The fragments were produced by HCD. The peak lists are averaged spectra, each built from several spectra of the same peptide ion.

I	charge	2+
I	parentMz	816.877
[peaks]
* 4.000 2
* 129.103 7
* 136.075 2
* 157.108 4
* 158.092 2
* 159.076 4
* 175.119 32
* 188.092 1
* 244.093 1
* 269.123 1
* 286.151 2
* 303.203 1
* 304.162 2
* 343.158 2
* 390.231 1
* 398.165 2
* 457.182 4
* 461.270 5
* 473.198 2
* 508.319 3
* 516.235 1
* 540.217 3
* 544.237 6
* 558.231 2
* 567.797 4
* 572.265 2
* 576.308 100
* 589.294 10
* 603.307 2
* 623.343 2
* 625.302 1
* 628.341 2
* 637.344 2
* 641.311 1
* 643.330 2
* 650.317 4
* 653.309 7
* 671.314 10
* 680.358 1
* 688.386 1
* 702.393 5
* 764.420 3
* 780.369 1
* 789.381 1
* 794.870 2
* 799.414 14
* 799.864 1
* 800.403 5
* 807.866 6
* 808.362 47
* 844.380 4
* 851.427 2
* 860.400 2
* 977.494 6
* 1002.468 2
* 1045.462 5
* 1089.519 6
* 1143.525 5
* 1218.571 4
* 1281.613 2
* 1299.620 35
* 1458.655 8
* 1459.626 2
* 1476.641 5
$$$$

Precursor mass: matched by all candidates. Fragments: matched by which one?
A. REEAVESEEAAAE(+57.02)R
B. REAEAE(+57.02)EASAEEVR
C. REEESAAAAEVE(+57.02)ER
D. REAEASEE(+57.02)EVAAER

Answer C: REEESAAAAEVE(+57.02)ER.

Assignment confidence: 85%
Runners-up: REEESAAAAEVEE(+57.02)R, probability 10%
Explained peaks for the leading candidate:
157.108 → y1-H2O
158.092 → y1-NH3
175.119 → y1
269.123 → b2-NH3
286.151 → b2
304.162 → y2
343.158 → int(AAAE)
398.165 → b3-NH3
473.198 → y3-NH3
516.235 → a4
544.237 → b4
572.265 → b11++
589.294 → y4
789.381 → y6
807.866 → prec-H2O++
808.362 → prec-NH3++
844.380 → b8
860.400 → y7
1002.468 → y9
1089.519 → y10
1143.525 → b11
1218.571 → y11
1458.655 → b13
1459.626 → y13-NH3
1476.641 → y13